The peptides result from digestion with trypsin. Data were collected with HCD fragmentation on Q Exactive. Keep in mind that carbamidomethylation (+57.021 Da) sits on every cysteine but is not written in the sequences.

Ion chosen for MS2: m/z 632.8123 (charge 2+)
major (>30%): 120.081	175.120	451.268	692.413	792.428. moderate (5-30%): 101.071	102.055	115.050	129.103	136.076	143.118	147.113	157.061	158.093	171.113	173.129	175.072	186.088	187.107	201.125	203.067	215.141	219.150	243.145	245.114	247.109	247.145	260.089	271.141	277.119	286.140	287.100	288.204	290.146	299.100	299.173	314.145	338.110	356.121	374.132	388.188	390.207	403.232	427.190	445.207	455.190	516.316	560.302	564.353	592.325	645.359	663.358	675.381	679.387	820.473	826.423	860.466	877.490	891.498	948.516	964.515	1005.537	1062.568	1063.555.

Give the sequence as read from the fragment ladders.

The precursor ion (m/z 632.8123, charge 2+) has a neutral mass of 1263.610 Da.

Reading the y ions from the C-terminus, with water plus a proton (19.018) as the start:
y1 175.120: +156.102 = R
y2 290.146: +115.026 = D
y3 403.232: +113.086 = L/I
y4 516.316: +113.084 = L/I
y5 645.359: +129.043 = E
y6 792.428: +147.069 = F
y7 891.498: +99.070 = V
y8 948.516: +57.018 = G
y9 1005.537: +57.021 = G
y10 1062.568: +57.031 = G
Remaining mass between the last y ion and MH+: 202.05 = a gap, perhaps D + S

Start at 1.007 (a proton) and follow the b series from the N-terminus:
b2 203.067: +202.060 = a gap, perhaps A + M, or D + S
b3 260.089: +57.022 = G
b 374.132: +114.043 = possibly N, or G + G

The steps fix (202.060 Da)GGGVFELLDR, where a mass stands for residues that they leave open. Any L could be I.

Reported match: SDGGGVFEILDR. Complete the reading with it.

Gap 202.060 -> SD (202.059)
Its calculated mass is 1263.610 Da, and the precursor gives 1263.610.

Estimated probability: 99%
Ions assigned:
- y_1, 175.120
- y_2, 290.146
- y_3, 403.232
- y_4, 516.316
- y_5, 645.359
- y_6, 792.428
- y_7, 891.498
- y_8, 948.516
- y_9, 1005.537
- y_10, 1062.568
- b_2, 203.067
- b_3, 260.089
- b_5, 374.132
- y_1-NH3, 158.093
- b_4-H2O, 299.100
- b_5-H2O, 356.121
- b_6-H2O, 455.190
- a_2, 175.072
- GG internal, 115.050
- VF-CO internal, 219.150
- VF internal, 247.145
- GGGV internal, 271.141
- FE internal, 277.119
- DGGG internal, 287.100
- FEI internal, 390.207
- Imm-E, 102.055
- Imm-F, 120.081